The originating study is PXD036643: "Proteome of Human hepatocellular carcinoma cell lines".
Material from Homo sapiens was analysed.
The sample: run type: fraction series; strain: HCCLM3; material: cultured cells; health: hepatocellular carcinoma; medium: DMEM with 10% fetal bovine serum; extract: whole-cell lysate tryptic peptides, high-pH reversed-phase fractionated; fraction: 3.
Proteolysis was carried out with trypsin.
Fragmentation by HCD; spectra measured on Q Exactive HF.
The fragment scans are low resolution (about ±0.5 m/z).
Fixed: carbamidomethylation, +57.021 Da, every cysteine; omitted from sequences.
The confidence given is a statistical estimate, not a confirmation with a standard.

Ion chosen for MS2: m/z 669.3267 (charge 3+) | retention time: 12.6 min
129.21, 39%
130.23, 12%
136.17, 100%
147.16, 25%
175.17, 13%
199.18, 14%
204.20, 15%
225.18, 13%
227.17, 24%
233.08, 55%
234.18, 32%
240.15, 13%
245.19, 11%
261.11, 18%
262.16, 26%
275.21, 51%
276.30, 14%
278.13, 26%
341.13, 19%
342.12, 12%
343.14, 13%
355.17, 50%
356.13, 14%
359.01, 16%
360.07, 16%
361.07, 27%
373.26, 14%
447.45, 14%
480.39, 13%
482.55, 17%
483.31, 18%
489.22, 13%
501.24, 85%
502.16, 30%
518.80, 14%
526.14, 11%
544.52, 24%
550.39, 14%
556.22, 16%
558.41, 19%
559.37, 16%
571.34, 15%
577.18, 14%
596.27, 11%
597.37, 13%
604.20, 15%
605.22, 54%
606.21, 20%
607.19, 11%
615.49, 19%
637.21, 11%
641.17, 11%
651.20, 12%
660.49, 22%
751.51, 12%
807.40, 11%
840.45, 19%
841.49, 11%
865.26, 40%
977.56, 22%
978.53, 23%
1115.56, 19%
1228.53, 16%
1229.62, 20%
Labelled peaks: 147.16: y1, 275.21: y2, 501.24: y4, 751.51: y6, 865.26: y15(2+), 278.13: b2, 129.21: y1-H2O, 483.31: y4-H2O, 597.37: y5-NH3, 261.11: b2-NH3, 136.17: immonium Y, 502.16: y4+i
Likeliest peptide: YNPTSHHTTTDHIPEKK, probability 0.90
Mods: none
Calculated mass: 2004.9654 Da
Mass error: -3.5 ppm
Share of listed intensity explained: 32%
Bonds covered: 5 of 16
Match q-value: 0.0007
From protein: Inhibitor of growth protein 3 (ING3, Q9NXR8)
Position in protein: 149-165